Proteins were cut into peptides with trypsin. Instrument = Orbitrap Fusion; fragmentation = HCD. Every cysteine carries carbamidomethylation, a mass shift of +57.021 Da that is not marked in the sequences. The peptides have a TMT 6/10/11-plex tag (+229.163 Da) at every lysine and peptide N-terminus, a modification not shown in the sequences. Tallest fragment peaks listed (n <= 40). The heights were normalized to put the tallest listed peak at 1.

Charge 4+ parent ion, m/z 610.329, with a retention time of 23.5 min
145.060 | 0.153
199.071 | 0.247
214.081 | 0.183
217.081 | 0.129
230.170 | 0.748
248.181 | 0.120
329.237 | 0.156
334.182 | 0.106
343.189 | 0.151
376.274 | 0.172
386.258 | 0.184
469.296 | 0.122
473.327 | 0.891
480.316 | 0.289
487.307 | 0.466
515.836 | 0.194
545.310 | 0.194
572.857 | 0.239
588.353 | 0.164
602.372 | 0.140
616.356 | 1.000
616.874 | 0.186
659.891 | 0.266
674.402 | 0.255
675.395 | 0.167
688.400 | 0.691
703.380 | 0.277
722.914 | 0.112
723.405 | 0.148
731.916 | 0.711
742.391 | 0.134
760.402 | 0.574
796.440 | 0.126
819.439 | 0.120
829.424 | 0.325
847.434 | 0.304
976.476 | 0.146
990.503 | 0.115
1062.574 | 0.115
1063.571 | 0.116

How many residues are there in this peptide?
Length: 18 residues.

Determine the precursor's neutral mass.
The neutral mass is 2437.287 Da, from (m/z − 1.00728) × 4.

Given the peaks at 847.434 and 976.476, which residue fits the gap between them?
The gap comes to 129.042. The residue that fits is glutamate (E), residue mass 129.043.

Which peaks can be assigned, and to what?
376.27: y1 +K
473.33: y2 +P
602.37: y3 +E
480.32: y4^2 +K
515.84: y5^2 +A
572.86: y6^2 +N
659.89: y8^2 +SS
688.40: y9^2 +G
731.92: y10^2 +S
796.44: y11^2 +E
329.24: b1 +V
386.26: b2 +G
487.31: b3 +T
616.36: b4 +E
703.38: b5 +S
760.40: b6 +G
847.43: b7 +S
976.48: b8 +E
722.91: y10-H2O^2
723.41: y10-NH3^2
469.30: b3-H2O
742.39: b6-H2O
829.42: b7-H2O
588.35: a4
819.44: a7
145.06: int SG
199.07: int ES-H2O
217.08: int ES
230.17: tag ion

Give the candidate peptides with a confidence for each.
{"VGTESGSESGSSNAKEPK": "secure"}

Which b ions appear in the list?
b1, b2, b3, b4, b5, b6, b7 and b8.

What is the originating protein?
Small ribosomal subunit protein bS1m (MRPS28, Q9Y2Q9), residues 29 to 46.

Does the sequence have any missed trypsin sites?
1, located after K15.